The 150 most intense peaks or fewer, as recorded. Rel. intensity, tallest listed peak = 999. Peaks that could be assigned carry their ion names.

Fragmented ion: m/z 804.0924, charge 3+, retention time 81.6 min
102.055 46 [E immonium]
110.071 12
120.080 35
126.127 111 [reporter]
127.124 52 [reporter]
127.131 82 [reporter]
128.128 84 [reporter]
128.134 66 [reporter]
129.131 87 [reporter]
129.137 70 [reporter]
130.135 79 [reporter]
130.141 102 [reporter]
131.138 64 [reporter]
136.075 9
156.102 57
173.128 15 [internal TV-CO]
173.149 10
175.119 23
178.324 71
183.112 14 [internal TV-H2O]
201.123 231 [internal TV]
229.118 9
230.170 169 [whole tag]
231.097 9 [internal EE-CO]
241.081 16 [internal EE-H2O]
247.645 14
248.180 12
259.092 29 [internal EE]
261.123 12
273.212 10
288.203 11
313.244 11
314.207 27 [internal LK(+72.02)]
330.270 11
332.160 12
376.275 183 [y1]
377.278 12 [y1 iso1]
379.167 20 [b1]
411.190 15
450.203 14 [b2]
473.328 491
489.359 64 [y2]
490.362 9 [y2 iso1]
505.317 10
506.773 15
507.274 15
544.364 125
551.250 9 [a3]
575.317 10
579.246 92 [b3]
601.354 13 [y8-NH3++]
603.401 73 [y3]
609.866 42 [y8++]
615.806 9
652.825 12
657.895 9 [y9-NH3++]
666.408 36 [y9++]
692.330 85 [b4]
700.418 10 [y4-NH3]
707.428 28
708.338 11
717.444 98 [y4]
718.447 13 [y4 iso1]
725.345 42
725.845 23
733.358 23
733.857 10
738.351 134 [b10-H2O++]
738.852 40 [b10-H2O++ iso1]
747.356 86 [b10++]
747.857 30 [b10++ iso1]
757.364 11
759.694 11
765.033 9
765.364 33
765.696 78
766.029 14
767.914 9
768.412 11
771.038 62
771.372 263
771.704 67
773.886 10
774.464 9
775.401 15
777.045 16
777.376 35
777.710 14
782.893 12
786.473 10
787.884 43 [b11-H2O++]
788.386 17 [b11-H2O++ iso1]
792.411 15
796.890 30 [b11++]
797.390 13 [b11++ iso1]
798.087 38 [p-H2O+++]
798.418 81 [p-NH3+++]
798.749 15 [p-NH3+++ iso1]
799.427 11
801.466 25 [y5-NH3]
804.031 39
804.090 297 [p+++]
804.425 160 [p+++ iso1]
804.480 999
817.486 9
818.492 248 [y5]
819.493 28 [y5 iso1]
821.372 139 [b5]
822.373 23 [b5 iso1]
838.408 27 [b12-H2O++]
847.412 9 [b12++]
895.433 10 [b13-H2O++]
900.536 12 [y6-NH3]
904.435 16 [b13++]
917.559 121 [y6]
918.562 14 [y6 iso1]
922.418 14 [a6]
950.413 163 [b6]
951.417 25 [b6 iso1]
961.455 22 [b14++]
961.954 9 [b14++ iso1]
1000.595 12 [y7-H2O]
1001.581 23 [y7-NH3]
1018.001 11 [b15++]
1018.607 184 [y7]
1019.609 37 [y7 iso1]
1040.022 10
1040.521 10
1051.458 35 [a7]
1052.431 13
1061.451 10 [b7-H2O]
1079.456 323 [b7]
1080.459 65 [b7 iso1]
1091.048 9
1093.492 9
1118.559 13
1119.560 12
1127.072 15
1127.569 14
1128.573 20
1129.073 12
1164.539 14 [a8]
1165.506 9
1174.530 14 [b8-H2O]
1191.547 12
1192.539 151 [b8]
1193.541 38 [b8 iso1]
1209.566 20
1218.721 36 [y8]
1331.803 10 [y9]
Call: (+229.16)-C(+45.99)AELEEELK(+72.02)TVTNNLK(+229.16)
Estimated probability: 0.75
Alternative assignments: something unlisted 0.25

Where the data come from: The specimen is from Mus musculus. The sample: strain: C57BL/6J; material: quadriceps muscle; extract: TiO2 phosphopeptide enrichment (acetyl-lysine flow-through); sex: female; mixed groups: young, aged, aged + Corylin, pooled reference. Digestion of the proteins employed trypsin. These spectra were measured on Orbitrap Fusion Lumos.